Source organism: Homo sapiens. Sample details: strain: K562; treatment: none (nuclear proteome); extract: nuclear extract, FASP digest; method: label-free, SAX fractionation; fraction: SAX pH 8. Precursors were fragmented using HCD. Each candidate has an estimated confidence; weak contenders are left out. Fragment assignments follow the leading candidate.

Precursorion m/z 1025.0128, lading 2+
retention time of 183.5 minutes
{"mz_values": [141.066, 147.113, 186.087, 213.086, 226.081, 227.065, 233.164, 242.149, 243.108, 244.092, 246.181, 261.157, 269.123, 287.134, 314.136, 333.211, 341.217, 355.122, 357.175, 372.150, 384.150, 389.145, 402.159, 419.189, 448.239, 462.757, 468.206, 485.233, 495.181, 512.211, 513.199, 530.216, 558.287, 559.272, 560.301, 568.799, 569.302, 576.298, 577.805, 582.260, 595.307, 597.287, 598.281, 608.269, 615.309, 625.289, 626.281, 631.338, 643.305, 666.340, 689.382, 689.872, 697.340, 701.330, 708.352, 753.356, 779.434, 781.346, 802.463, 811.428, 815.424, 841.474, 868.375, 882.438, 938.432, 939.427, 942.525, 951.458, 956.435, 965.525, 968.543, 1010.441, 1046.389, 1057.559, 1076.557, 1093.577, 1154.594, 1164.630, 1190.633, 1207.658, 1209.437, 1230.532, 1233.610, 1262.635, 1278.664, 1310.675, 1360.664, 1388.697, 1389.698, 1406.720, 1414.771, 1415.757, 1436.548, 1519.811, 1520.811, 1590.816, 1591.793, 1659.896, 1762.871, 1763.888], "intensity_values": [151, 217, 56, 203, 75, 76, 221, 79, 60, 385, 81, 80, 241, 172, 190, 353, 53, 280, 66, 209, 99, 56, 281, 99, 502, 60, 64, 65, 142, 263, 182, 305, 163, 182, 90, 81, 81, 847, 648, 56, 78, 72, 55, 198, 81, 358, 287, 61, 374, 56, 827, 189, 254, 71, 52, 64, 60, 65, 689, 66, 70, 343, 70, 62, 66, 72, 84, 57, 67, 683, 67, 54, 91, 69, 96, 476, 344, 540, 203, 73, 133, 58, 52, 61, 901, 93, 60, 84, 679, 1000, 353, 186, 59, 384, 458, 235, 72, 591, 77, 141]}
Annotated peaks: 147.11: y1 +K; 246.18: y2 +V; 333.21: y3 +S; 448.24: y4 +N[Deamidated]; 576.30: y5 +Q; 689.38: y6 +L; 802.46: y7 +L; 965.53: y8 +Y; 1093.58: y9 +Q; 1164.63: y10 +A; 1278.66: y11 +N; 1406.72: y12 +Q; 1519.81: y13 +I; 1762.87: y15 +DQ; 287.13: b3 +GTQ; 402.16: b4 +D; 530.22: b5 +Q; 643.31: b6 +I; 956.44: b9 +QNA; 1360.66: b12 +QYL; 558.29: y5-H2O; 559.27: y5-NH3; 1076.56: y9-NH3; 1388.70: y12-H2O; 1389.70: y12-NH3; 815.42: y14-H2O²⁺; 141.07: b2-H2O; 269.12: b3-H2O; 384.15: b4-H2O; 512.21: b5-H2O; 513.20: b5-NH3; 625.29: b6-H2O; 626.28: b6-NH3; 753.36: b7-H2O; 868.38: b8-NH3; 938.43: b9-H2O; 939.43: b9-NH3; 1230.53: b11-NH3; 615.31: a6; 186.09: NA internal; 242.15: QI internal; 243.11: QN internal; 244.09: QD internal; 357.18: DQI internal; 372.15: QDQ internal; 485.23: QDQI internal; 1520.81: y13 isotope; 1763.89: y15 isotope
First choice: GTQDQIQNAQYLLQN[Deamidated]SVK
How sure: 99%
Mods: deamidation on N15; Precursor mass error: -3.1 ppm; Matched intensity: 66%; Cleavages seen: 15 of 17; Protein match: Heterogeneous nuclear ribonucleoprotein K (HNRNPK, P61978); Location: 439-456; Species: Homo sapiens; Stretches of unproven order: G1-Q3